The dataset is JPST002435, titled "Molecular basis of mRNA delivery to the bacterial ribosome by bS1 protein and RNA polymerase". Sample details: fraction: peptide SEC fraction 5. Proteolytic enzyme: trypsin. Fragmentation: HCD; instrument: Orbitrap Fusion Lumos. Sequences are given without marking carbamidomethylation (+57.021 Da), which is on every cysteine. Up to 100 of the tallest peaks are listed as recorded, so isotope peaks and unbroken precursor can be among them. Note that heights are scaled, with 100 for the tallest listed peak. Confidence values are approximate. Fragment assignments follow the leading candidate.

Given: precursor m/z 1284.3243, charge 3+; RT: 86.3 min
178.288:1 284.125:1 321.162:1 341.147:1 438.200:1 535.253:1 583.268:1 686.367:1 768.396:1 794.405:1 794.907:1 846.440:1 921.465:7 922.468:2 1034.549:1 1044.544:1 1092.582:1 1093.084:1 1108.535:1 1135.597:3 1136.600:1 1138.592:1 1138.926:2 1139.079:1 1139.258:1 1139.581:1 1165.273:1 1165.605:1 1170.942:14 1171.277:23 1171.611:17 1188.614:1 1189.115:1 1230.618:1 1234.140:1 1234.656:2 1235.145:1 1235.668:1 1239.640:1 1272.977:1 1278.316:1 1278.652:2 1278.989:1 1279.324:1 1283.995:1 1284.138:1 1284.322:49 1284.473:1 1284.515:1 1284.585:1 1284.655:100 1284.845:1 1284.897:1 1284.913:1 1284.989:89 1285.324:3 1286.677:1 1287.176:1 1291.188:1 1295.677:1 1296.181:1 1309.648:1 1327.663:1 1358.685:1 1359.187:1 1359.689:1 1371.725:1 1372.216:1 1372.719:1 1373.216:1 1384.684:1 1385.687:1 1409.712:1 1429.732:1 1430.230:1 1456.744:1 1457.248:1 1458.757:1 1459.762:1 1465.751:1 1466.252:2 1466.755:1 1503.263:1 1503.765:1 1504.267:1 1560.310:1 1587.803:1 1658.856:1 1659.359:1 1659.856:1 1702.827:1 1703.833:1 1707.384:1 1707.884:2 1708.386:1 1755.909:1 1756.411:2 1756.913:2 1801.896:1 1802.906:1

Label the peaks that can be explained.
* 583.268 = y5
* 921.465 = y8 +PQI
* 1034.549 = y9 +I
* 1135.597 = y10 +T
* 1371.725 = y12 +HV
* 686.367 = y12++
* 1458.757 = y13 +S
* 1587.803 = y14 +E
* 794.405 = y14++
* 1702.827 = y15 +D
* 1801.896 = y16 +V
* 1092.582 = y20++
* 1234.140 = y23++ +PAD
* 1429.732 = y26++ +DYL
* 1503.263 = y27++ +F
* 1658.856 = y30++ +PTL
* 1707.384 = y31++ +P
* 1755.909 = y32++ +P
* 341.147 = b4
* 438.200 = b5 +P
* 535.253 = b6 +P
* 846.440 = b9 +PTL
* 1108.535 = b11 +FD
* 1384.684 = b13 +YL
* 1358.685 = b26++
* 1465.751 = b28++ +TI
* 1456.744 = b28-H2O++
* 1278.316 = p-H2O+++
* 1284.322 = p+++
* 284.125 = internal PGE
* 794.907 = y14++ 13C
* 922.468 = y8 13C
* 1093.084 = y20++ 13C
* 1136.600 = y10 13C
* 1278.652 = p-H2O+++ 13C
* 1278.989 = p-H2O+++ 13C2
* 1279.324 = p-H2O+++ 13C3
* 1359.187 = b26++ 13C
* 1359.689 = b26++ 13C2
* 1385.687 = b13 13C
* 1430.230 = y26++ 13C
* 1457.248 = b28-H2O++ 13C
* 1459.762 = y13 13C
* 1466.252 = b28++ 13C
* 1466.755 = b28++ 13C2
* 1503.765 = y27++ 13C
* 1504.267 = y27++ 13C2
* 1659.359 = y30++ 13C
* 1659.856 = y30++ 13C2
* 1703.833 = y15 13C
* 1707.884 = y31++ 13C
* 1708.386 = y31++ 13C2
* 1756.411 = y32++ 13C
* 1756.913 = y32++ 13C2
* 1802.906 = y16 13C

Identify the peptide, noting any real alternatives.
GPGEPPPTLFDYLPADGLLVVDESHVTIPQIGGMYR, 98%

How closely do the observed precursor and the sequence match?
That is an error of +5.8 ppm, since the calculated m/z is 1284.3169.

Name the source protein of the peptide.
UvrABC system protein B (uvrB, P0A8F9), residues 317 to 352.

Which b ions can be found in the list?
b4, b5, b6, b9, b11, b13, b26 and b28.

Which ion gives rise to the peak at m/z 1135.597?
For m/z 1135.597, the assignment is y10: the last 10 residues (TIPQIGGMYR), charge 1+.